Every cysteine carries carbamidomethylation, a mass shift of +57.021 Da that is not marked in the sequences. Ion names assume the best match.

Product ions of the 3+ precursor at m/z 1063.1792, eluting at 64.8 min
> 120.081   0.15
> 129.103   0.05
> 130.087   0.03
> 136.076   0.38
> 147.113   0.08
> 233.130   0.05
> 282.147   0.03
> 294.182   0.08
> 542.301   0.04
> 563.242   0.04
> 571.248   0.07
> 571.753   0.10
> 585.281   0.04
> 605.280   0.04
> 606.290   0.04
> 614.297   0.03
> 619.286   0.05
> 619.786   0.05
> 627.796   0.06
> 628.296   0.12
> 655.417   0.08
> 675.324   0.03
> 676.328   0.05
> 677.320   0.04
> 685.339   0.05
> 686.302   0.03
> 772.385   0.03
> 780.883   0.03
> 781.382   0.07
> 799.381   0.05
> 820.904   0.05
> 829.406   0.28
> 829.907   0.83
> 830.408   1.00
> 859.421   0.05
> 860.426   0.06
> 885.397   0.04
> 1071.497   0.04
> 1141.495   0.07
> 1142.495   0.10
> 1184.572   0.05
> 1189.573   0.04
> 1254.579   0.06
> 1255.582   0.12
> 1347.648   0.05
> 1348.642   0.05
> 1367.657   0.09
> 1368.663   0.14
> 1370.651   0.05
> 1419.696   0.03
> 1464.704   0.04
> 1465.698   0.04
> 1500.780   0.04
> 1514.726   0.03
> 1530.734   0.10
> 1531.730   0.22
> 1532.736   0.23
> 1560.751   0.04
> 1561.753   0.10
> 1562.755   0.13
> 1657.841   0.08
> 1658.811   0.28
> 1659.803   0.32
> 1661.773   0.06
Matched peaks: y(1) at 147.113 | y(2) at 294.182 | y(4) at 542.301 | y(6) at 772.385 | y(7) at 859.421 | y(14) at 1560.751 | y(14)^2+ at 780.883 | y(15)^2+ at 829.406 | y(23)^2+ at 1348.642 | b(10) at 1141.495 | b(10)^2+ at 571.248 | b(11) at 1254.579 | b(11)^2+ at 627.796 | b(12) at 1367.657 | b(13) at 1530.734 | y(1)-18 at 129.103 | y(1)-17 at 130.087 | b(11)-17^2+ at 619.286 | b(12)-18^2+ at 675.324 | internal PPS at 282.147 | immonium F at 120.081 | immonium Y at 136.076 | b(11)-17^2+ iso1 at 619.786 | y(7) iso1 at 860.426 | b(10) iso1 at 1142.495 | b(12) iso1 at 1368.663
Assignment: SPHIGNYDQELLYPPSSTSEISTETFFK
Posterior probability: 0.90
Modifications: none; Formula: C144H211N33O49; Precursor mass error: +3.9 ppm; Backbone bonds with an ion: 11 of 27; Protein: NAD(P)H-quinone oxidoreductase subunit K, chloroplastic (ndhK, P56756); Protein's organism: Arabidopsis thaliana; Stretches of unproven order: S1-G5, N6-E10, P15-I21, T23-E24, T25-F26

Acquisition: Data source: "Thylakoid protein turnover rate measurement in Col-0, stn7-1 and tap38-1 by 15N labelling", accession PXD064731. Sample organism: Arabidopsis thaliana. Sample details: strain: Col-0; genotype: wild type; treatment: 15N metabolic labelling. The peptides result from digestion with trypsin. The fragmentation method was HCD, and the measurements were made on Orbitrap Exploris 240.